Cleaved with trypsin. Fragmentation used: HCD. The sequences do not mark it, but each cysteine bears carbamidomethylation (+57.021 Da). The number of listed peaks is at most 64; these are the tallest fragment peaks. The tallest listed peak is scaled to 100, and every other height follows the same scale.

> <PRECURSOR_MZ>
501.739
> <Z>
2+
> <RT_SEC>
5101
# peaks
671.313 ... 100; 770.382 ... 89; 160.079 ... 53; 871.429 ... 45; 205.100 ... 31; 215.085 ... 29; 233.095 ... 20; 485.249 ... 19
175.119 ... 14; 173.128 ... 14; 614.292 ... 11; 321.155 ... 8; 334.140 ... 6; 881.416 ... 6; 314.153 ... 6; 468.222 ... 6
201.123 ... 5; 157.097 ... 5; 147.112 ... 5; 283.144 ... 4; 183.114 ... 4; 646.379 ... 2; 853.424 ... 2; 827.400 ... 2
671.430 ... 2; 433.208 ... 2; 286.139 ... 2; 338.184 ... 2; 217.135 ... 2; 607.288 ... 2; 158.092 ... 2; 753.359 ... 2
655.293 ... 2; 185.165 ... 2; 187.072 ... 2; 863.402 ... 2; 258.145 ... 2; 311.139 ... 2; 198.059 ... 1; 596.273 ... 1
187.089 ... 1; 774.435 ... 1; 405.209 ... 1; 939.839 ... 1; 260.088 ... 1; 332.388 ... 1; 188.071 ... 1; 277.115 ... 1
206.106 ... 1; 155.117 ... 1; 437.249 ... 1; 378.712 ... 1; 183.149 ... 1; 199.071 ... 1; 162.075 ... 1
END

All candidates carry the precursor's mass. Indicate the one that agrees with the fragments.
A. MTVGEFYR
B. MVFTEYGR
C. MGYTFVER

It's A: MTVGEFYR. Ion types: b and y; matched: 8 for A, 2 for B and 2 for C.

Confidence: secure
Peak labels: y1 at 175.119, y2 at 338.184, y3 at 485.249, y4 at 614.292, y5 at 671.313, y6 at 770.382, y7 at 871.429, b2 at 233.095, y1-17 at 158.092, y2-17 at 321.155, y3-17 at 468.222, y6-17 at 753.359, y7-18 at 853.424, b2-18 at 215.085, b3-18 at 314.153, a2 at 205.100, internal-VG at 157.097, internal-TV-28 at 173.128, internal-TV-18 at 183.114, internal-GE at 187.072, internal-TV at 201.123, internal-TVG at 258.145, internal-EF at 277.115, internal-FY-28 at 283.144, internal-VGE at 286.139, internal-FY at 311.139, internal-GEF at 334.140, internal-VGEF at 433.208, a2 iso1 at 206.106